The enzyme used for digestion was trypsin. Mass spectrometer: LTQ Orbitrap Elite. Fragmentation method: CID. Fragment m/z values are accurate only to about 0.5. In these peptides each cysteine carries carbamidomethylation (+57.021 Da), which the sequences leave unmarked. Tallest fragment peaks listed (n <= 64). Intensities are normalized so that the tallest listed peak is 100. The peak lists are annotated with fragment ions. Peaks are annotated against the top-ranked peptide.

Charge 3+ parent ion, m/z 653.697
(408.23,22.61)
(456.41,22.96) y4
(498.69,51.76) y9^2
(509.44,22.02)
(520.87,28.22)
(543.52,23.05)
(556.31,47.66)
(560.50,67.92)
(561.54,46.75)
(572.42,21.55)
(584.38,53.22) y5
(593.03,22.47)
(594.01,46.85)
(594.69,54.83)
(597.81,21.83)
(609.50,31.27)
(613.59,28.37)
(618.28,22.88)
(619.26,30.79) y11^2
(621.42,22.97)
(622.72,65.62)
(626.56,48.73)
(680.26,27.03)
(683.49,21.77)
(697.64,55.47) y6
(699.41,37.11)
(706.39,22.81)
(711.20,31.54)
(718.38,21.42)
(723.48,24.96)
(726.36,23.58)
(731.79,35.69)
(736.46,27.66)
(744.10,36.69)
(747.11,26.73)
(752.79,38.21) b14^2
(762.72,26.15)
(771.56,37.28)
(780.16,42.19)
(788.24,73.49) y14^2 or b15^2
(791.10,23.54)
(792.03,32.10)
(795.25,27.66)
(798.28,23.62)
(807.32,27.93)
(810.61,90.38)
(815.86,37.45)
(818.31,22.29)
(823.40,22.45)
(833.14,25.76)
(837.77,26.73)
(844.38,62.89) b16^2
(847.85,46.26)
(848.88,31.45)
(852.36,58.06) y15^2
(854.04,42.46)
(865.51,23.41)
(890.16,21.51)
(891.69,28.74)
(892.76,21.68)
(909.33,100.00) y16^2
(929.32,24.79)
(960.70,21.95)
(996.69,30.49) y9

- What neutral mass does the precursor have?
  In daltons, 1958.069, from (m/z − 1.00728) × 3.

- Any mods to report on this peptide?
  Modifications to report: none.

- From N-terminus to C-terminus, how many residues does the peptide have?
  18 amino acid residues.

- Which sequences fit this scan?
  AALESLHLQGNQLQALPR 99%

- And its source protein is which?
  Carboxypeptidase N subunit 2 (CPN2, P22792), residues 145 to 162.

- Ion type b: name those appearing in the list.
  b14 and b16.

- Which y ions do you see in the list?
  y4, y5, y6, y9, y11, y15 and y16.